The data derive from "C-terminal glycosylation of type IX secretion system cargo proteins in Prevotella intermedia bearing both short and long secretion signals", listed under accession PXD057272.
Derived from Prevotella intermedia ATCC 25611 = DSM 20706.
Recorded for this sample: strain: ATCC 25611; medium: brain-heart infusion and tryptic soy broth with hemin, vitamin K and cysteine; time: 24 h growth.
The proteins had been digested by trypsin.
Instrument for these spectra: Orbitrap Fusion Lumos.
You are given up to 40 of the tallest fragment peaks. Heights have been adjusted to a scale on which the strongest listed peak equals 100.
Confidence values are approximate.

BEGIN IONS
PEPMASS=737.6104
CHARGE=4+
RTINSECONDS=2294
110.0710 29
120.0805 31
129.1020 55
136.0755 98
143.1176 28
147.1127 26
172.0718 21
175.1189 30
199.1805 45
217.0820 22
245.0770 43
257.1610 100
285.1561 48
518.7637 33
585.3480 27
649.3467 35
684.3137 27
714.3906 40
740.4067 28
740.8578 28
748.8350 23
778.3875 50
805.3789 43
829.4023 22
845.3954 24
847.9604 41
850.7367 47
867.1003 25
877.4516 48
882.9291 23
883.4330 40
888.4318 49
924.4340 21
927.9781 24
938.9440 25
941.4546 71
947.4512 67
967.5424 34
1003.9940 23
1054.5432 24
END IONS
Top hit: GGGILNSADRLHELSEDELYEQAM(ox)KR, probability 90%
Elemental formula: C123H199N37O45S
Monoisotopic mass: 2946.4141 Da
Precursor mass error: -0.6 ppm
Bond coverage: 9 of 25
Protein's organism: Prevotella intermedia
Precursor neutral mass: 2946.412 Da
Residues the ladder does not order: N6-D17, Q22-K25
Fragment ions:
Imm-H	110.07
Imm-Y	136.08
b3	172.07
y1	175.12
int SE	217.08
int ED	245.08
a4	257.16
b4	285.16
y8-H2O++	518.76
y5-CH4SO	585.35
y5	649.35
y6-CH4SO	714.39
y12-H2O++	748.84
y6	778.39
y13-H2O++	805.38
y21+++	850.74
y7-CH4SO	877.45
b17++	882.93
b17++ 13C	883.43
y22+++	888.43
y7-NH3	924.43
b18-NH3++	938.94
y7	941.45
b18++	947.45
b19++	1003.99